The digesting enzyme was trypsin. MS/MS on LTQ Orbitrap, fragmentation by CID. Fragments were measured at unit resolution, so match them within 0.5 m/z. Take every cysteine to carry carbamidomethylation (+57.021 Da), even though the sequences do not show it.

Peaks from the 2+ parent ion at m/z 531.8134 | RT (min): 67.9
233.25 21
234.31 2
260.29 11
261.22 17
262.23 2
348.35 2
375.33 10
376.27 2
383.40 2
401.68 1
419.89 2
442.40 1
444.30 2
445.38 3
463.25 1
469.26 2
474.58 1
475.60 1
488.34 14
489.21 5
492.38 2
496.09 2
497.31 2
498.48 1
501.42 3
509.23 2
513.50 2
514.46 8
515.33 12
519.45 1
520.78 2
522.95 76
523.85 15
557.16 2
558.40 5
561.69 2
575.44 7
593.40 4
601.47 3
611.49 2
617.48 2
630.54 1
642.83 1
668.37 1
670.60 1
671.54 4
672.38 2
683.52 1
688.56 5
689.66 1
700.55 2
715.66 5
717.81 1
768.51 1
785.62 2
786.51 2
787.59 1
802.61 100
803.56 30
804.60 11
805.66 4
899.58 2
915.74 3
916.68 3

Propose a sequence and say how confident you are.
FLSNILDIK, 0.99

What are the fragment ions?
233.25  a2
260.29  y2
261.22  b2
348.35  b3
375.33  y3
376.27  y3 isotope
444.30  b4-H2O
445.38  b4-NH3
488.34  y4
489.21  y4 isotope
522.95  prec-H2O^2+
558.40  b5-NH3
575.44  b5
601.47  y5
671.54  b6-NH3
672.38  b6-NH3 isotope
688.56  b6
689.66  b6 isotope
715.66  y6
802.61  y7
803.56  b7
804.60  b7 isotope
915.74  y8
916.68  b8

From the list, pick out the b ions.
b2, b3, b5, b6, b7 and b8.

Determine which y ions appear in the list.
y2, y3, y4, y5, y6, y7 and y8.

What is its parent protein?
Protocadherin Fat 2 (Fat2, Q5F226), residues 3656 to 3664.